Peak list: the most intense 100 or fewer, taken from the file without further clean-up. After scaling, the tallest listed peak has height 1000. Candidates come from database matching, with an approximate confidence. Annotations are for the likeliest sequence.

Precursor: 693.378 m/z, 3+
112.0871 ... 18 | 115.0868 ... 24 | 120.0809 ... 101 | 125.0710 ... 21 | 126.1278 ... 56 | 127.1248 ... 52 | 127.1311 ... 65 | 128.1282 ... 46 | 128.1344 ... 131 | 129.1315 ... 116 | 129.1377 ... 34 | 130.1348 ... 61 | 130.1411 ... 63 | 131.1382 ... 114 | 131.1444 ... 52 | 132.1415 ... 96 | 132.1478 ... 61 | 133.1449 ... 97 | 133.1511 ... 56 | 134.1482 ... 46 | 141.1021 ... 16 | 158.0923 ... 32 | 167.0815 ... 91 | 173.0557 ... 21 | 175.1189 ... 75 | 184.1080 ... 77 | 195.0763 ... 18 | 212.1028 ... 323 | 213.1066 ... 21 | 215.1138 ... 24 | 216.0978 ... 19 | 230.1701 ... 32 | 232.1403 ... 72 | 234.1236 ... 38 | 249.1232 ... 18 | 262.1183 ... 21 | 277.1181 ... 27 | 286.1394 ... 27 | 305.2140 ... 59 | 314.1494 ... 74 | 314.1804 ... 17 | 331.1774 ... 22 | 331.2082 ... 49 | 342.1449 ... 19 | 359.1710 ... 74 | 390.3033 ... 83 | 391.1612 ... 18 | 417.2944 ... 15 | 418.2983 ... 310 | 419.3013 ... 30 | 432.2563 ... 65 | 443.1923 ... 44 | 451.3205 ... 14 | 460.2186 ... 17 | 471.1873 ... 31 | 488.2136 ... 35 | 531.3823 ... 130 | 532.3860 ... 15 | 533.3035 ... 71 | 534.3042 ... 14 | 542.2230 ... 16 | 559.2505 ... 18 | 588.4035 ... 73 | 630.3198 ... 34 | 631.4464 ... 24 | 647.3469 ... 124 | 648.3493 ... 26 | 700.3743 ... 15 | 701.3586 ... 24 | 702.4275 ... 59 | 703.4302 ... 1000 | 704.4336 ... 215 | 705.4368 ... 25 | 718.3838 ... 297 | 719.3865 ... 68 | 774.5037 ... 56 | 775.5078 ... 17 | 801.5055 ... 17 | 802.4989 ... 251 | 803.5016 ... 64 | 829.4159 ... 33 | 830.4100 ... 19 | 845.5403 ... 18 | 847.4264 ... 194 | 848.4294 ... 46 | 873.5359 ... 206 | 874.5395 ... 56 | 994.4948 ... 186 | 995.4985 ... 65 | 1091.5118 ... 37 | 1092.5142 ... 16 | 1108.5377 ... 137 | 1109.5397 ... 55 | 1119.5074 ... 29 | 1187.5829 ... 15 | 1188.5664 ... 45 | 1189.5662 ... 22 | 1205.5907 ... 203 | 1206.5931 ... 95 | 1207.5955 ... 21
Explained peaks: 175.1189 is y1; 232.1403 is y2; 331.2082 is y3; 432.2563 is y4; 533.3035 is y5; 647.3469 is y6; 718.3838 is y7; 847.4264 is y8; 994.4948 is y9; 1108.5377 is y10; 1205.5907 is y11; 418.2983 is b1; 531.3823 is b2; 588.4035 is b3; 703.4302 is b4; 802.4989 is b5; 873.5359 is b6; 158.0923 is y1-NH3; 215.1138 is y2-NH3; 314.1804 is y3-NH3; 630.3198 is y6-NH3; 700.3743 is y7-H2O; 701.3586 is y7-NH3; 829.4159 is y8-H2O; 1091.5118 is y10-NH3; 1187.5829 is y11-H2O; 1188.5664 is y11-NH3; 390.3033 is a1; 774.5037 is a5; 845.5403 is a6; 173.0557 is int(GD); 184.1080 is int(PN-CO); 212.1028 is int(PN); 216.0978 is int(NT); 234.1236 is int(NF-CO); 249.1232 is int(FE-CO); 262.1183 is int(NF); 277.1181 is int(FE); 286.1394 is int(LGD); 359.1710 is int(PNF); 391.1612 is int(NFE); 488.2136 is int(PNFE); 559.2505 is int(PNFEA); 112.0871 is imm(R-NH3); 120.0809 is imm(F); 305.2140 is cleaved tag; 126.1278 is reporter ion; 127.1248 is reporter ion; 127.1311 is reporter ion; 128.1282 is reporter ion; 128.1344 is reporter ion; 129.1315 is reporter ion; 129.1377 is reporter ion; 130.1348 is reporter ion; 130.1411 is reporter ion; 131.1382 is reporter ion; 131.1444 is reporter ion; 132.1415 is reporter ion; 132.1478 is reporter ion; 133.1449 is reporter ion; 133.1511 is reporter ion; 134.1482 is reporter ion; 213.1066 is int(PN) M+1; 419.3013 is b1 M+1; 532.3860 is b2 M+1; 534.3042 is y5 M+1; 648.3493 is y6 M+1; 704.4336 is b4 M+1; 705.4368 is b4 M+2; 719.3865 is y7 M+1; 775.5078 is a5 M+1; 803.5016 is b5 M+1; 848.4294 is y8 M+1; 874.5395 is b6 M+1; 995.4985 is y9 M+1; 1092.5142 is y10-NH3 M+1; 1109.5397 is y10 M+1; 1189.5662 is y11-NH3 M+1; 1206.5931 is y11 M+1; 1207.5955 is y11 M+2
Proposed peptide: [+304.2071]-LLGDVAPNFEANTTVGR - high
Matched intensity: 92%; Protein's organism: Homo sapiens; Precursor neutral mass: 2077.112 Da; Residues whose order the peaks leave open: none

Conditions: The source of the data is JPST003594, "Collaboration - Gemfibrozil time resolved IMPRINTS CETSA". Sample: Homo sapiens. Conditions of this sample: strain: PC3; fraction: 12. Digestion: trypsin. Measured on Q Exactive (HCD).